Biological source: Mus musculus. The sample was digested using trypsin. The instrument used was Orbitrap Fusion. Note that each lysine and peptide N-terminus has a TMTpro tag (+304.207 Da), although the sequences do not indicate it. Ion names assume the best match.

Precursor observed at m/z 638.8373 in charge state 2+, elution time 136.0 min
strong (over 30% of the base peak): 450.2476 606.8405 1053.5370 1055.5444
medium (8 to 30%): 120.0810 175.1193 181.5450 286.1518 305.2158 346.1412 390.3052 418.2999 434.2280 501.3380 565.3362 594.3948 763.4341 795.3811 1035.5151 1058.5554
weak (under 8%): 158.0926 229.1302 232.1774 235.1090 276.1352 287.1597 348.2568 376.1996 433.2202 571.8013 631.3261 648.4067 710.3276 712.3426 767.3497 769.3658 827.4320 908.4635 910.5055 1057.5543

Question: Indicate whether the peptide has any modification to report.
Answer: Reportable modification: yes; oxidation on M2.

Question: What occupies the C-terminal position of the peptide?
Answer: R, that is, arginine.

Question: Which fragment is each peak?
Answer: 175.1193: y1 | 450.2476: y3 | 712.3426: y5 | 418.2999: b1 | 565.3362: b2 | 827.4320: b4 | 158.0926: y1-17 | 286.1518: y2-17 | 433.2202: y3-17 | 795.3811: y6-64 | 501.3380: b2-64 | 648.4067: b3-64 | 763.4341: b4-64 | 910.5055: b5-64 | 390.3052: a1 | 606.8405: parent-64^2+ | 120.0810: immonium F | 305.2158: tag ion

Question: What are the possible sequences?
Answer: LM(ox)FDFQR
Estimated probability: 95%

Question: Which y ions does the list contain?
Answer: y1, y3 and y5.

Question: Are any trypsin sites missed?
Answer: Zero missed sites.

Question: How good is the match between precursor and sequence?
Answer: Computed m/z 638.8376, giving -0.5 ppm error.

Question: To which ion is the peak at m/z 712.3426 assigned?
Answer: At m/z 712.3426 the ion is y5, which denotes the last 5 residues (FDFQR), charge 1+.